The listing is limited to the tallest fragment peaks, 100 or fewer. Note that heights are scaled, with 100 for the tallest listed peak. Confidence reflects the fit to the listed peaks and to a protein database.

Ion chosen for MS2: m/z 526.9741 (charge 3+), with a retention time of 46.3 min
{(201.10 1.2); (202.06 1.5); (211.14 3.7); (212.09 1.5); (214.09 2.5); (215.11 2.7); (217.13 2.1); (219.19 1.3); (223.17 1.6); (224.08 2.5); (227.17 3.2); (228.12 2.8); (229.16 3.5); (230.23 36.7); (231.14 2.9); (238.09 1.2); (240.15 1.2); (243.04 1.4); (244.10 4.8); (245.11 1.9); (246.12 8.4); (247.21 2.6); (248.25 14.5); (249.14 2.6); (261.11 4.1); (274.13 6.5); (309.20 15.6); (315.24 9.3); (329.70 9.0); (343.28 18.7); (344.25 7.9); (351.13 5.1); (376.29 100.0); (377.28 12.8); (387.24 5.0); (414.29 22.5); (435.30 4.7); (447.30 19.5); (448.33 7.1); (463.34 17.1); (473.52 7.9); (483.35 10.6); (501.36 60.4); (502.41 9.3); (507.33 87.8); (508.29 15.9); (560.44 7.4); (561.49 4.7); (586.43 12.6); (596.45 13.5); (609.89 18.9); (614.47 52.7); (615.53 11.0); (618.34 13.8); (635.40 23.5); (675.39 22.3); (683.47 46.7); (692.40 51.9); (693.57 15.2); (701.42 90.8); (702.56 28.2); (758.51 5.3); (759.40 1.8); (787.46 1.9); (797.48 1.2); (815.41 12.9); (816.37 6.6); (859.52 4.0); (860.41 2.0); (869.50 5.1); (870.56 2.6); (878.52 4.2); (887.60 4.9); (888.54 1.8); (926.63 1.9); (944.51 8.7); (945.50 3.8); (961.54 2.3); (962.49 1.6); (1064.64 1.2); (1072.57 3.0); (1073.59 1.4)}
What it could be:
1) (tmt)-IASLSWGQMK(tmt) (confidence 99%)
Modified residues: a TMT 6/10/11-plex tag on the N-terminus and a TMT 6/10/11-plex tag on K10 | Calculated monoisotopic mass: 1577.9005 Da | Mass error: -0.0 ppm | Explained intensity: 75% | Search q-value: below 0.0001 | From protein: Mth938 domain-containing protein (Aamdc, Q8R0P4) | Location: 6-15 | Order not shown by the fragments: none
Ion assignments: {"y1": 376.29, "y2": 507.33, "y3": 635.40, "y4": 692.40, "y5": 878.52, "b1": 343.28, "b2": 414.29, "b3": 501.36, "b4": 614.47, "b5": 701.42, "b6": 887.60, "b7": 944.51, "b8": 1072.57, "y3-17": 618.34, "y4-17": 675.39, "y9-18^2+": 609.89, "b4-18": 596.45, "b5-18": 683.47, "b6-18": 869.50, "b6-18^2+": 435.30, "a1": 315.24, "a4": 586.43, "b3-18 or y6^2+": 483.35, "y1 13C": 377.28, "b3 13C": 502.41, "y2 13C": 508.29, "b4 13C": 615.53, "y4 13C": 693.57, "b5 13C": 702.56, "b6-18 13C": 870.56, "b6 13C": 888.54, "b7 13C": 945.50, "b8 13C": 1073.59}

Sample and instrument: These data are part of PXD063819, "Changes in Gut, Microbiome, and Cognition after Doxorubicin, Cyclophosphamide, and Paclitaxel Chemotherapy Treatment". Organism(s): Mus musculus. Digestion protease: trypsin. The peptides were measured on Orbitrap Eclipse. Fragments were measured at unit resolution, so match them within 0.5 m/z.